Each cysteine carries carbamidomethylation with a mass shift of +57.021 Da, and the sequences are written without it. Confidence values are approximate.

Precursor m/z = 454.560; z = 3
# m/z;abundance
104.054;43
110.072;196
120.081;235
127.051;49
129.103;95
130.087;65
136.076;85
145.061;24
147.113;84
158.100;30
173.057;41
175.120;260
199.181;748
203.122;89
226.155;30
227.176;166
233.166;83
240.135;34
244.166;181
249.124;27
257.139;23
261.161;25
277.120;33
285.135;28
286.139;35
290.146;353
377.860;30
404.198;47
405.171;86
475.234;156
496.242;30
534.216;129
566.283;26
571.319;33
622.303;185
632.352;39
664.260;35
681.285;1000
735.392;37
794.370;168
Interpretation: MVHFLTHYADK
Confidence: 0.90
Other possibilities: none found
Elemental formula: C63H92N16O16S | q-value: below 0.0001 | Protein: PAT complex subunit CCDC47 (CCDC47, Q96A33) | Protein's organism: Homo sapiens | Observed mass: 1360.658 Da | Order not shown by the fragments: M1-V2, H3-H7, Y8-D10
Assigned peaks:
147.11,y1
496.24,y4
566.28,y9^2
377.86,y9^3
129.10,y1-H2O
130.09,y1-NH3
249.12,b4-H2O^2
203.12,a2
104.05,imm. M
110.07,imm. H
120.08,imm. F
136.08,imm. Y

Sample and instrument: Species of origin: Homo sapiens. Sample details: time: 7 h; method: label-free. Digest: trypsin. Peptides were fragmented with HCD.